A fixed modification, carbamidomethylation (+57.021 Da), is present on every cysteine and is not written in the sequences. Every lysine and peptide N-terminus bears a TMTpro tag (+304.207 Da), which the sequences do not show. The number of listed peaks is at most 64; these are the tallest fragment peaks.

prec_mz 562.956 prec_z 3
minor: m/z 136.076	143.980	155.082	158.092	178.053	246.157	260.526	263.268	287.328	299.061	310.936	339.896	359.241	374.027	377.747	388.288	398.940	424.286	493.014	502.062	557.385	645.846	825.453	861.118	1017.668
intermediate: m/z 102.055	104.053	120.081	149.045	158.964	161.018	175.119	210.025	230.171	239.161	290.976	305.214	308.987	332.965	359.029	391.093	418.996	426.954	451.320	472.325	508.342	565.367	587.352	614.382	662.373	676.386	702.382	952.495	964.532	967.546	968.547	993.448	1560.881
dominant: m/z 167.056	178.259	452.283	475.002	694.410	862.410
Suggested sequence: FLEMCDDLLAR - very strong, 99%
Modifications: only the fixed ones | Cleavages seen: 10 of 10 | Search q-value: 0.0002 | Protein's organism: Mus musculus | Observed mass: 1685.846 Da | Order taken from the database: none
Peak labels:
immonium E: 102.055
immonium M: 104.053
immonium F: 120.081
y1-NH3: 158.092
y1: 175.119
y2: 246.157
whole tag: 305.214
y3: 359.241
int. CDD: 391.093
a1: 424.286
b1: 452.283
y4: 472.325
b2: 565.367
y5: 587.352
b3: 694.410
y6: 702.382
b4: 825.453
y7: 862.410
y8: 993.448

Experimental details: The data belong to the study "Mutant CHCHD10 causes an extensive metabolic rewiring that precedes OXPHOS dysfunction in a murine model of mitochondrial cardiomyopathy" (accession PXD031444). This one is from Mus musculus. Experimental condition: material: heart. Digestion was done with trypsin. MS2 spectra: HCD, acquired on Orbitrap Fusion Lumos.